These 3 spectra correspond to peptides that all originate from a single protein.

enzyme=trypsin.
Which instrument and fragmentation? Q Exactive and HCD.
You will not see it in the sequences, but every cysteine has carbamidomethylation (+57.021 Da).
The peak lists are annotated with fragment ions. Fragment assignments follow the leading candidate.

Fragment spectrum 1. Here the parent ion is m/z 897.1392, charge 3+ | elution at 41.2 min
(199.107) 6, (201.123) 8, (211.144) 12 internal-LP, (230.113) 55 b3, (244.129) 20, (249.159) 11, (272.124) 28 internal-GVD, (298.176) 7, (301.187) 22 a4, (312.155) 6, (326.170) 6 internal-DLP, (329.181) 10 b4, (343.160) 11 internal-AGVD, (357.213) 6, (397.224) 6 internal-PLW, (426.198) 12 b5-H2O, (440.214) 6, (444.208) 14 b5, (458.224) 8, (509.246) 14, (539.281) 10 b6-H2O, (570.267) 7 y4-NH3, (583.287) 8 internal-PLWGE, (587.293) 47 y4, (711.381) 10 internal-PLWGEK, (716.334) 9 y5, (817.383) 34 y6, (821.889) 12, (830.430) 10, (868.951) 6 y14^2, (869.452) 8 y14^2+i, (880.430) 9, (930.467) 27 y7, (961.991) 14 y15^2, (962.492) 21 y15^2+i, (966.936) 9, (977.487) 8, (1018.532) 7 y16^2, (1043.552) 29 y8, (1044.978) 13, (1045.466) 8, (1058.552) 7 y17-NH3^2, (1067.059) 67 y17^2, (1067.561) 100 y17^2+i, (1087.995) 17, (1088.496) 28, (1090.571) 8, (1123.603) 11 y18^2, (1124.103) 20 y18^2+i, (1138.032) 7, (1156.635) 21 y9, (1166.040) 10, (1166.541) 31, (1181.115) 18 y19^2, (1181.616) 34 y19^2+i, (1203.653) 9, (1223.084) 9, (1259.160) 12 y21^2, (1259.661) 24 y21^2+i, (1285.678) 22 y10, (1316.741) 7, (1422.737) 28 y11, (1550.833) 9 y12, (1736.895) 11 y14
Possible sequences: {"TAGVDLPLWGEKHEILITEPWER": 0.99}

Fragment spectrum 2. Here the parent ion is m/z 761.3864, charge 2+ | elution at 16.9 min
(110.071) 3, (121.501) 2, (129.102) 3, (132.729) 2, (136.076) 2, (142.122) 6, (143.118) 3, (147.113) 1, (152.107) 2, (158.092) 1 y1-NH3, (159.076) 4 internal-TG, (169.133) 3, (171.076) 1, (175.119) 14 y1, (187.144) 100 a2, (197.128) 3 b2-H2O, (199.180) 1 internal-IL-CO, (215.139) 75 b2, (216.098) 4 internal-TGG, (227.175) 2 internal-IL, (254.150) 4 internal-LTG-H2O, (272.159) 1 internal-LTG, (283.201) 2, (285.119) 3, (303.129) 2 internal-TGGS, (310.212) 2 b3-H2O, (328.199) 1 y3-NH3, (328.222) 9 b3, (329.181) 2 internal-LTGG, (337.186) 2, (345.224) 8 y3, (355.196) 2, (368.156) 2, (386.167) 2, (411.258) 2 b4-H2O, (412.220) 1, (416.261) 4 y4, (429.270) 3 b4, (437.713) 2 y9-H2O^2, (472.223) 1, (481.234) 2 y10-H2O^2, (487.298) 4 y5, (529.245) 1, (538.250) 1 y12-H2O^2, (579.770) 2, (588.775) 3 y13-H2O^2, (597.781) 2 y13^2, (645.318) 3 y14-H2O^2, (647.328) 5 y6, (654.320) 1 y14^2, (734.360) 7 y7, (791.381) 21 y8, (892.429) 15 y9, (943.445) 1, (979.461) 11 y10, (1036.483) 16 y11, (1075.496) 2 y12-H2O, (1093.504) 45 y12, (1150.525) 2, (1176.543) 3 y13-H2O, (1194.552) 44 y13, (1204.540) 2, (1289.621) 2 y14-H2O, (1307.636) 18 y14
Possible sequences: {"TILTGGSTGSCAAGIR": 0.99}

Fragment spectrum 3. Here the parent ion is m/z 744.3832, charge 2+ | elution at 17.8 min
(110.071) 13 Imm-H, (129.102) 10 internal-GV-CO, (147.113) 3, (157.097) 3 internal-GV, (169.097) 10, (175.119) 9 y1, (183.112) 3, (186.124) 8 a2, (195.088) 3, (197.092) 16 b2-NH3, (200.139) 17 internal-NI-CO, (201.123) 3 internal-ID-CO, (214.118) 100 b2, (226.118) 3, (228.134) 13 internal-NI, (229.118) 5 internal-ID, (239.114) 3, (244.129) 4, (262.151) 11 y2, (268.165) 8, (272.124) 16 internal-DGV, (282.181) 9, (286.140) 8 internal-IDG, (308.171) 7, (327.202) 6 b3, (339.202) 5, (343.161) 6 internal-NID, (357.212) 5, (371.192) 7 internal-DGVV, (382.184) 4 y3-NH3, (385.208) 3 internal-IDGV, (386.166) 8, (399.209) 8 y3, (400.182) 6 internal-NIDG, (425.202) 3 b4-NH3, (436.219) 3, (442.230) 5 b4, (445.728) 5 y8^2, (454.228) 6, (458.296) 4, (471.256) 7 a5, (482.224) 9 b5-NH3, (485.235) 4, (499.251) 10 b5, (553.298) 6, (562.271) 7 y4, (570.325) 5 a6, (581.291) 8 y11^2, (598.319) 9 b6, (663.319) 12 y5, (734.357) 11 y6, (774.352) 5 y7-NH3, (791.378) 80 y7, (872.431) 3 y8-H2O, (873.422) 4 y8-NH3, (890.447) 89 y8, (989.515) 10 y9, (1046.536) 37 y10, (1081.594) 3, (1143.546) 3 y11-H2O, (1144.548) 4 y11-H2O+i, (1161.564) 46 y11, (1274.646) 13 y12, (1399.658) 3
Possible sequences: {"VNIDGVVGATYHSR": 0.99}

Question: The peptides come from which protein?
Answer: Proline dehydrogenase, beta subunit (COPRO5265_1206, B5Y9R7, Coprothermobacter proteolyticus).

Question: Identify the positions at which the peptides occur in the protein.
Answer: TILTGGSTGSCAAGIR (35-50), VNIDGVVGATYHSR (132-145), TAGVDLPLWGEKHEILITEPWER (215-237).

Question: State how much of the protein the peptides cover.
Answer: 53 of its 388 residues (14%).